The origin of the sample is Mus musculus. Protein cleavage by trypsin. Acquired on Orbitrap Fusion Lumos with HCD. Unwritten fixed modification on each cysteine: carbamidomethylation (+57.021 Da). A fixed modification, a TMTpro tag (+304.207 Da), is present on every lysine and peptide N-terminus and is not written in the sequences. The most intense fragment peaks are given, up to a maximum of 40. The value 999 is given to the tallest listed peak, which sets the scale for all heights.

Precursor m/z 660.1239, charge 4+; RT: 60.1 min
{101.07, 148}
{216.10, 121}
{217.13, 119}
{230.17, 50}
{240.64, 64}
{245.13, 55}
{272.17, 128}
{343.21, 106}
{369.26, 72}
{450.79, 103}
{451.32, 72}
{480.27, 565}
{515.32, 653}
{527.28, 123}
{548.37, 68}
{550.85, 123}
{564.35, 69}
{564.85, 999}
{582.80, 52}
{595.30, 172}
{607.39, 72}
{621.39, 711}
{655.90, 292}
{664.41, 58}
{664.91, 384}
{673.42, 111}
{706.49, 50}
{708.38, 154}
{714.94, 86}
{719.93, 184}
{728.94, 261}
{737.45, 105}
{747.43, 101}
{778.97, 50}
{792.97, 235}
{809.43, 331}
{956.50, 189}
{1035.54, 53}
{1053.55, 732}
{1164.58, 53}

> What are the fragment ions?
y2 272.17, y3 343.21, y4 480.27, y4++ 240.64, y5 595.30, y6 708.38, y7 809.43, y8 956.50, y9 1053.55, y9++ 527.28, b1++ 369.26, b2++ 450.79, b3++ 515.32, b4++ 564.85, b5++ 621.39, b6++ 664.91, b7++ 728.94, b8++ 792.97, y9-H2O 1035.54, y10-NH3 1164.58, y10-NH3++ 582.80, b6-H2O++ 655.90, b7-H2O++ 719.93, internal SQ 216.10, internal PF-CO 217.13, internal PF 245.13, Imm-Q 101.07

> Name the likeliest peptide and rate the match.
KYEVLSQQPFTLDHAPR
Reliability: firm
Could also be: -

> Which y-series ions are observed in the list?
y2, y3, y4, y5, y6, y7, y8 and y9.

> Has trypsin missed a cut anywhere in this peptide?
Yes, 1: after K1.